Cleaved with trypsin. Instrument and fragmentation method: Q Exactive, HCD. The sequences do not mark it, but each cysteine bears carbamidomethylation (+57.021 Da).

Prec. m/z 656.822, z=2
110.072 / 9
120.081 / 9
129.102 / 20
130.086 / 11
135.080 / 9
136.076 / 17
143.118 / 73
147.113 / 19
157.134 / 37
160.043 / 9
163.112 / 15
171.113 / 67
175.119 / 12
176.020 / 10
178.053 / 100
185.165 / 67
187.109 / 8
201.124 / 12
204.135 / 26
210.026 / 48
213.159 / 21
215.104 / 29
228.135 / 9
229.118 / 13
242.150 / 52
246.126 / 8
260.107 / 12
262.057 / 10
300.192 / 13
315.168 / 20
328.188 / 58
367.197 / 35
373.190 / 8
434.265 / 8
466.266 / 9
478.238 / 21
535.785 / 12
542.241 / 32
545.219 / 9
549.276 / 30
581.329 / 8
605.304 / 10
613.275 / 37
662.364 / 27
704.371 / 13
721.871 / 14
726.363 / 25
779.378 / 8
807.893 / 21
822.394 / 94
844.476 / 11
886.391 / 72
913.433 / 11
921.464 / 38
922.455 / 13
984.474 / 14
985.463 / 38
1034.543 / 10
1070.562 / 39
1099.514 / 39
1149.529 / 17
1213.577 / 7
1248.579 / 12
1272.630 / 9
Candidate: VDIVCLAGYM(ox)R
Chance of being right: 0.99
Modified residues: oxidation on M10
Calculated mass: 1311.6315 Da
Share of listed intensity explained: 39%
Bonds covered: 8 of 10
Observed mass: 1311.629 Da
Order taken from the database: G8-M10
What each peak is: 175.119 is y1+; 542.241 is y4+; 613.275 is y5+; 726.363 is y6+; 886.391 is y7+; 985.463 is y8+; 1213.577 is y10+; 215.104 is b2+; 328.188 is b3+; 549.276 is y5-CH4SO+; 662.364 is y6-CH4SO+; 822.394 is y7-CH4SO+; 921.464 is y8-CH4SO+; 1034.543 is y9-CH4SO+; 187.109 is a2+; 300.192 is a3+; 242.150 is internal LAG; 373.190 is internal IVC; 136.076 is imm(Y)